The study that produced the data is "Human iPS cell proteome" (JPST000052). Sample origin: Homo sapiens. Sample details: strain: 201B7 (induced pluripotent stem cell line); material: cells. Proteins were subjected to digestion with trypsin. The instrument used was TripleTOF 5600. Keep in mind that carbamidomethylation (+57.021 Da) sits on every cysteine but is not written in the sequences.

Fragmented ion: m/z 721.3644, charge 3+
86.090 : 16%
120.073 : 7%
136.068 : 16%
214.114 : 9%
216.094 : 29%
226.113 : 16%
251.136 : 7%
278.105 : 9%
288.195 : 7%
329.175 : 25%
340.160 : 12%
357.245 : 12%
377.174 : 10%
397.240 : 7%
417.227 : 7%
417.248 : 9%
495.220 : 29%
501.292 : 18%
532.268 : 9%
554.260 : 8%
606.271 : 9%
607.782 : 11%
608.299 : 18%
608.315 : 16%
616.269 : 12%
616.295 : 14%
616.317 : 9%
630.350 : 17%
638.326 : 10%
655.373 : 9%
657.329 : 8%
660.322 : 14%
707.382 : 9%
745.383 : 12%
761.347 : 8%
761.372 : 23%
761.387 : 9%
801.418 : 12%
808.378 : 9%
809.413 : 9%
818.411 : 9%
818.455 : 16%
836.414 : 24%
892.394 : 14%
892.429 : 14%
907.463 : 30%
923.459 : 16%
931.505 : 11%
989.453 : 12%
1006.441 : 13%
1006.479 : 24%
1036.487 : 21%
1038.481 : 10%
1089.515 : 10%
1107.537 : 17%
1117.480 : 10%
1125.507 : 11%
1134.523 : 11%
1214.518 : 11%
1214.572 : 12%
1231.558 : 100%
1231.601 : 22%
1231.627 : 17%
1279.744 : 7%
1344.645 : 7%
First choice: TNLIVNYLPQNMTQDELR
ID confidence: 99%
Competing matches: n/a
Mods: none
Formula: C93H152N26O31S
Monoisotopic mass: 2161.0838 Da
Error: -5.7 ppm
Matched intensity: 43%
Bond coverage: 12 of 17
Organism: Homo sapiens
Neutral mass: 2161.071 Da
Peak annotations: b2 = 216.094, b3 = 329.175, internal PQN = 340.160, y3 = 417.248, y8-NH3^2 = 495.220, y4 = 532.268, y10-NH3^2 = 607.782, y10^2 = 616.295, b6 = 655.373, y5 = 660.322, y6 = 761.372, b7-NH3 = 801.418, b7 = 818.455, y7 = 892.429, b8 = 931.505, y8-NH3 = 989.453, y8 = 1006.479, y9-NH3 = 1117.480, y9 = 1134.523, y10-NH3 = 1214.518, y10 = 1231.558, y11 = 1344.645